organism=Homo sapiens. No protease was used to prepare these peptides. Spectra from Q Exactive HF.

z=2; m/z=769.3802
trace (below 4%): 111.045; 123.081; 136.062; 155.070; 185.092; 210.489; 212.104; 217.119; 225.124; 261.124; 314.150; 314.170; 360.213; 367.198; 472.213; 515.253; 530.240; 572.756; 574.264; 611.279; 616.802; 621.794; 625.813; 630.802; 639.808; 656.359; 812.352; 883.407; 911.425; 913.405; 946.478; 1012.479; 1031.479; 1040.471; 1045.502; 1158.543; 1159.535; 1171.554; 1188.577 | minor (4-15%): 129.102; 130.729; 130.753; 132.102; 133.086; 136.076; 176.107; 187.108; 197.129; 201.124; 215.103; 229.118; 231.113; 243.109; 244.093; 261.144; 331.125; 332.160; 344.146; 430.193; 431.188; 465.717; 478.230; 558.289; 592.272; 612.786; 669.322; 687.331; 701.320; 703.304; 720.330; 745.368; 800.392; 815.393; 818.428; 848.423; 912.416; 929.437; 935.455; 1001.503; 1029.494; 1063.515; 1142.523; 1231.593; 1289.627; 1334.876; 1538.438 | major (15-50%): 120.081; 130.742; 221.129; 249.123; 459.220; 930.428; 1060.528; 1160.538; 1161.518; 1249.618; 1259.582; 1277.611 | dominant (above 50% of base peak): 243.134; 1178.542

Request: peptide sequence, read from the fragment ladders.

The 2+ precursor at m/z 769.3802 corresponds to a neutral mass of 1536.746 Da.

y ions, from the C-terminus, starting at water plus a proton (19.018):
y1 132.102: +113.084 = L/I
y2 261.144: +129.042 = E
y3 360.213: +99.069 = V
y(n) 818.428: +458.215 = an open gap
y(n) 946.478: +128.050 = Q
y(n) 1060.528: +114.050 = N
y(n) 1188.577: +128.049 = Q
y(n) 1289.627: +101.050 = T
Intact peptide (MH+) less the final y ion: 248.13 = tentatively F + T, order unknown

Reading from the N-terminal end, the b series starts at a proton (1.007):
b2 249.123: +248.116 = tentatively F + T, order unknown
b4 478.230: +229.107 = tentatively Q + T, order unknown
b5 592.272: +114.042 = N
b6 720.330: +128.058 = Q
b7 848.423: +128.093 = K
b8 935.455: +87.032 = S
b9 1063.515: +128.060 = Q
b10 1178.542: +115.027 = D
b11 1277.611: +99.069 = V
The gap from the last b ion to the whole peptide (MH+, less water) is 242.13, which corresponds to tentatively E + L/I, or K + N, order unknown

Result: (248.116 Da)TQNQKSQDVEL, incomplete where a mass is shown. Mass does not tell L from I, so L stands for either.

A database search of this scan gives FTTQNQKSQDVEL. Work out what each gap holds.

Gap 248.116 -> FT (248.116)
The peptide's calculated mass is 1536.742 Da.

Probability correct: 0.99
Identified fragments: 132.102 y1 | 261.144 y2 | 360.213 y3 | 818.428 y7 | 946.478 y8 | 1060.528 y9 | 1188.577 y10 | 1289.627 y11 | 249.123 b2 | 478.230 b4 | 592.272 b5 | 720.330 b6 | 848.423 b7 | 935.455 b8 | 1063.515 b9 | 1178.542 b10 | 1277.611 b11 | 243.134 y2-H2O | 1171.554 y10-NH3 | 687.331 y12-NH3^2+ | 231.113 b2-H2O | 332.160 b3-H2O | 574.264 b5-H2O | 703.304 b6-NH3 | 1045.502 b9-H2O | 1160.538 b10-H2O | 1161.518 b10-NH3 | 630.802 b11-NH3^2+ | 221.129 a2 | 1249.618 a11 | 187.108 internal DV-CO | 201.124 internal VE-CO | 215.103 internal DV | 229.118 internal VE | 243.109 internal QN | 244.093 internal QD | 331.125 internal SQD | 344.146 internal DVE | 430.193 internal SQDV | 459.220 internal KSQD | 472.213 internal TQNQ | 120.081 imm(F)